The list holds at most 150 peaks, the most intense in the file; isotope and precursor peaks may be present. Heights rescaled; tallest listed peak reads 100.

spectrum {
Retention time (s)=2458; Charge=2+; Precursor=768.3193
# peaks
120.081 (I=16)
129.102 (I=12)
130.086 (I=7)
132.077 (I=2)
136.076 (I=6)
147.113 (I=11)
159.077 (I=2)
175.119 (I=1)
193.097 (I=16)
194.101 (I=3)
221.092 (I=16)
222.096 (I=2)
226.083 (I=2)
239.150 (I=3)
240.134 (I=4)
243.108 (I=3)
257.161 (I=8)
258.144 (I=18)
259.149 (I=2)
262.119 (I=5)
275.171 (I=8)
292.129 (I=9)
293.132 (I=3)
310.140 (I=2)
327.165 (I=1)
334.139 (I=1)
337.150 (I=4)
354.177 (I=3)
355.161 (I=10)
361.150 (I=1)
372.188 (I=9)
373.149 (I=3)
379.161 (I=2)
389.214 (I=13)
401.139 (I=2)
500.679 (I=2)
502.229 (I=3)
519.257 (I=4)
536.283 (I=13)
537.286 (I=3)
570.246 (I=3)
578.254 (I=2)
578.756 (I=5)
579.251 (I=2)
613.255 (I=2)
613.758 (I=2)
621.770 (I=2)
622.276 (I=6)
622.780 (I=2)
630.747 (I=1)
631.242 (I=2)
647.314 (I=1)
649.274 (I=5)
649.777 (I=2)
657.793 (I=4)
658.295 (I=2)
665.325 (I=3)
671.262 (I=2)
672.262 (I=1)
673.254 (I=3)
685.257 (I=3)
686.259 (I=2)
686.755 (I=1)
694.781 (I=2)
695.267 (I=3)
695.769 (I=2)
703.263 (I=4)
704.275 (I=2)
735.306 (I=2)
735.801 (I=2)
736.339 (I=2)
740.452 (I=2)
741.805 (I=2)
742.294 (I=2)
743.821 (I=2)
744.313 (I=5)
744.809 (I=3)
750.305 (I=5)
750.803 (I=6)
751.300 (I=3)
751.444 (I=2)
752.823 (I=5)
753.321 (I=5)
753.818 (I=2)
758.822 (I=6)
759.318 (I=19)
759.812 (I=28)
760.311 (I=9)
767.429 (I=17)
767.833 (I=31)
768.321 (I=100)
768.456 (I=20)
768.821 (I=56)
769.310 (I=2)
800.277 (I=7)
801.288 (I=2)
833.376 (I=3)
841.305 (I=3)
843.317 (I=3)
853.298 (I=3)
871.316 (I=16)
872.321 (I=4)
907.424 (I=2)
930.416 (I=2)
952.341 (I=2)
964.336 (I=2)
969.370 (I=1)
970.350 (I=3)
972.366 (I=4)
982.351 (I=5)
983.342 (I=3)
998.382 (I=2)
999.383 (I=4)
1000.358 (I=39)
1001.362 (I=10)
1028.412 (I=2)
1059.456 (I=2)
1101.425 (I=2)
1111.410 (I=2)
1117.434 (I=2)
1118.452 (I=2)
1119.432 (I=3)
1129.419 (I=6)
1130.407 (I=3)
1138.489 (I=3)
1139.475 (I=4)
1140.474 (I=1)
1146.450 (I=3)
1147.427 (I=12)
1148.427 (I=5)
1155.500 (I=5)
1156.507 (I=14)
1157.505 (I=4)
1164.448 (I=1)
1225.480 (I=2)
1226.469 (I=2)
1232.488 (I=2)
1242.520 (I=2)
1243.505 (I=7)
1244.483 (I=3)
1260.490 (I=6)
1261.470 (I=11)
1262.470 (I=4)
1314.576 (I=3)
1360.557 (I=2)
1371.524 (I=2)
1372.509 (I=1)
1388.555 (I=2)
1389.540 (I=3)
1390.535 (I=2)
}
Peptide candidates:
1. GYASPEGNAEFNQK with an aluminium ion in place of three protons (+23.958 Da); the site is not settled (0.90)
From protein: Putative immunoreactive 43 kDa antigen PG32 (PBR_2501, D8DZE1)
Precursor neutral mass: 1534.624 Da
Matched peaks:
- 120.081: imm. F
- 129.102: y1-H2O
- 130.086: y1-NH3
- 136.076: imm. Y
- 147.113: y1
- 159.077: AS internal
- 193.097: a2
- 194.101: a2 13C
- 221.092: b2
- 222.096: b2 13C
- 243.108: NQ internal
- 257.161: y2-H2O
- 258.144: y2-NH3
- 259.149: y2-NH3 13C
- 262.119: FN internal
- 275.171: y2
- 292.129: b3
- 293.132: b3 13C
- 361.150: b4-H2O
- 372.188: y3-NH3
- 379.161: b4
- 389.214: y3
- 519.257: y4-NH3
- 536.283: y4
- 537.286: y4 13C
- 613.758: y11-H2O++
- 647.314: y5-H2O
- 649.274: y12-H2O++
- 649.777: y12-H2O++ 13C
- 665.325: y5
- 759.318: precursor-H2O++
- 759.812: precursor-NH3++
- 760.311: precursor-NH3++ 13C
- 768.321: precursor++
- 768.821: precursor++ 13C
- 800.277: b8
- 801.288: b8 13C
- 833.376: y7-NH3
- 843.317: a9
- 853.298: b9-H2O
- 871.316: b9
- 872.321: b9 13C
- 907.424: y8
- 972.366: a10
- 982.351: b10-H2O
- 1000.358: b10
- 1001.362: b10 13C
- 1119.432: a11
- 1129.419: b11-H2O
- 1130.407: b11-NH3
- 1139.475: y10-H2O
- 1140.474: y10-H2O 13C
- 1147.427: b11
- 1148.427: b11 13C
- 1261.470: b12
- 1262.470: b12 13C
- 1371.524: b13-H2O
- 1372.509: b13-NH3
- 1389.540: b13
- 1390.535: b13 13C

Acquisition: The sample was sourced from Segatella baroniae B14. Sample details: strain: B14; material: cells; medium: M2-B. The digestion used trypsin. The instrument was Q Exactive HF, and the fragmentation method was HCD.